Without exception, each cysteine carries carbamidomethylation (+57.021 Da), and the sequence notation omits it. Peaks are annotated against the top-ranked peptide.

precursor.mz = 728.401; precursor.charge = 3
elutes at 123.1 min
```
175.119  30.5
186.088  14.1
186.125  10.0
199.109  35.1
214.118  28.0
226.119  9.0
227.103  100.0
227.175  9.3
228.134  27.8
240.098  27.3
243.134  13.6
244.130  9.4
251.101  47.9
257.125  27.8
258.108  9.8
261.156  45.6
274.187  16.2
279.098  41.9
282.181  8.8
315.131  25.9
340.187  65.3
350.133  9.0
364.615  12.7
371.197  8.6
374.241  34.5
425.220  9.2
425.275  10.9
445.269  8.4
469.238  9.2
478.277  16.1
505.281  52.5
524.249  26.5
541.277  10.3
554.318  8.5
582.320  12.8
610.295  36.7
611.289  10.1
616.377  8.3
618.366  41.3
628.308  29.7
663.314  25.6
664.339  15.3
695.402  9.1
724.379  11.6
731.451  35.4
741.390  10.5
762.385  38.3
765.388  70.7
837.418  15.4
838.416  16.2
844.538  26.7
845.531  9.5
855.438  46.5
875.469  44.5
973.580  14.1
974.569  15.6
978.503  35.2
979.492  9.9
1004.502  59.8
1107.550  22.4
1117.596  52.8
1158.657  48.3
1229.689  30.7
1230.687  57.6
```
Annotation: 505.281 -> y4, 1158.657 -> y10, 855.438 -> b8, 261.156 -> y2, 618.366 -> y5, 610.295 -> b6-H2O, 731.451 -> y6, 374.241 -> y3, 1229.689 -> y11, 628.308 -> b6, 228.134 -> internal VAG, 257.125 -> b2, 240.098 -> b2-NH3, 844.538 -> y7, 524.249 -> b5-NH3, 315.131 -> internal GQE, 838.416 -> b8-NH3, 837.418 -> b8-H2O, 973.580 -> y8, 741.390 -> b7, 541.277 -> b5, 244.130 -> y2-NH3, 371.197 -> internal QEL
Peptide: QQVNASINVAGQELLLMLNK (confidence 0.99)
Molecular formula: C94H163N27O30S
Calculated monoisotopic mass: 2182.1780 Da
Intensity explained: 39%
Cleavages seen: 14 of 19
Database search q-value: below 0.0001
Protein: Sulfotransferase domain-containing protein (Pden_5028, A1BC44)
Location: 252-271
Observed mass: 2182.181 Da
Residues whose order the peaks leave open: V3-A5, G11-Q12, N19-K20
Another precursor seems to contribute: DYAENVTADFGVR/2 at m/z 728.84, with 175.119 -> y1, 274.187 -> y2, 279.098 -> b2, 478.277 -> y4, 664.339 -> y6, 765.388 -> y7, 978.503 -> y9, 1107.550 -> y10

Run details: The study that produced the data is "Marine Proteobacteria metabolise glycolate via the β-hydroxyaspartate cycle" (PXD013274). Organism(s): Paracoccus denitrificans PD1222. Conditions of this sample: strain: PD1222; material: cells; time: mid-exponential phase; extract: SDS lysate, tryptic peptides (SP3). The proteins had been digested by trypsin. Spectra were acquired on Q Exactive.